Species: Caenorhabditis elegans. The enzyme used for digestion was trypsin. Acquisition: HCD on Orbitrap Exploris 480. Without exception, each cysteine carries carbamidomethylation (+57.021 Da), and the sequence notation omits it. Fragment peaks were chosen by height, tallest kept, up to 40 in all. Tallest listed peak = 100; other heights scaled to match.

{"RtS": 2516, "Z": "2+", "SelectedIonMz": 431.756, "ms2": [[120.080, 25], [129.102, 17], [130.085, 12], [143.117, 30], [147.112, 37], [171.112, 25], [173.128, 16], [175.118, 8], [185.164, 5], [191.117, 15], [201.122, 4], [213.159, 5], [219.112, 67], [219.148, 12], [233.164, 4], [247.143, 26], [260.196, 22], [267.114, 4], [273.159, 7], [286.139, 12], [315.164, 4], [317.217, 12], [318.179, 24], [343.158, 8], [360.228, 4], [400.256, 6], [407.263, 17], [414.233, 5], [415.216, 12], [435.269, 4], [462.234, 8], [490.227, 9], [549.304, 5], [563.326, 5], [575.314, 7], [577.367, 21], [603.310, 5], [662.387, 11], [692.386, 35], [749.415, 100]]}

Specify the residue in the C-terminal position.
K, lysine.

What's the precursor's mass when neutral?
In daltons, 861.497, from (m/z − 1.00728) × 2.

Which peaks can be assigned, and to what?
120.080 = immonium F | 129.102 = y1-H2O | 130.085 = y1-NH3 | 143.117 = a2 | 147.112 = y1 | 171.112 = b2 | 260.196 = y2 | 286.139 = b3 | 315.164 = a4 | 318.179 = int(GLF) | 343.158 = b4 | 407.263 = y3 | 575.314 = a6 | 577.367 = y5 | 603.310 = b6 | 749.415 = y7

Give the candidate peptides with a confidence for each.
- LGDGLFLK | near certain

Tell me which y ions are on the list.
y1, y2, y3, y5 and y7.

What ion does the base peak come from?
It is y7 at m/z 749.415: the last 7 residues (GDGLFLK), charge 1+.

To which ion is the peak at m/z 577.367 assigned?
For m/z 577.367, the assignment is y5: the last 5 residues (GLFLK), charge 1+.

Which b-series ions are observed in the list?
b2, b3, b4 and b6.